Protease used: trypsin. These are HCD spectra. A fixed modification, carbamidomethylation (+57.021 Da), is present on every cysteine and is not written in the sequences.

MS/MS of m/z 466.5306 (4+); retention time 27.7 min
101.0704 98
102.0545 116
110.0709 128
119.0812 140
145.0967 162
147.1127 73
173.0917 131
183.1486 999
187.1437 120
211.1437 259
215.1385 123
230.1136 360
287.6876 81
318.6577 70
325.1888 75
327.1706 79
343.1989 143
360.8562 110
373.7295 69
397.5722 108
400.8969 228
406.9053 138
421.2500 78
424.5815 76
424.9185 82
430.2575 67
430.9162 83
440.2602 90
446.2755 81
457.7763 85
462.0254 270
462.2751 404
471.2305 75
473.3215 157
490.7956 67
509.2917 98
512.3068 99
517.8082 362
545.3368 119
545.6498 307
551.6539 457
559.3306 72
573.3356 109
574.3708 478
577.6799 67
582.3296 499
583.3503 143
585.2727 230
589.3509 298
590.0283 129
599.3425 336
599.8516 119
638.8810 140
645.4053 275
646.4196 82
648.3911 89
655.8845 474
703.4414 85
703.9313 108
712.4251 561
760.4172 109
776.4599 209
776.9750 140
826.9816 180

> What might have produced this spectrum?
PITQLLGRTHTATGIRK
Conf.: 99%

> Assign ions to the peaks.
a2 = 183.1486, y13(2+) = 712.4251, y5 = 574.3708, y12(2+) = 655.8845, y15(3+) = 551.6539, prec-17(4+) = 462.2751, int. TQ = 230.1136, y11(2+) = 599.3425, y16(3+) = 589.3509, y6 = 645.4053, prec-18(4+) = 462.0254, b2 = 211.1437, y14(2+) = 776.4599, y15(2+) = 826.9816, int. TA-28 = 145.0967, y4 = 473.3215, int. ITQ = 343.1989, b11(3+) = 406.9053, int. TA = 173.0917, immonium H = 110.0709, int. IT = 215.1385, int. IT-28 = 187.1437, immonium Q = 101.0704, y5(2+) = 287.6876, int. ITQ-18 = 325.1888, y1 = 147.1127, b10(2+) = 559.3306, y7(2+) = 373.7295, b9(2+) = 490.7956

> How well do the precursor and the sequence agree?
That is an error of +4.4 ppm, since the calculated m/z is 466.5285.

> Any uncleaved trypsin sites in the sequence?
Yes, 2; the enzyme did not cut after R8 and R16.

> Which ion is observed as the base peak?
Ion a2 is the peak at m/z 183.1486: the first 2 residues (PI), charge 1+, minus CO.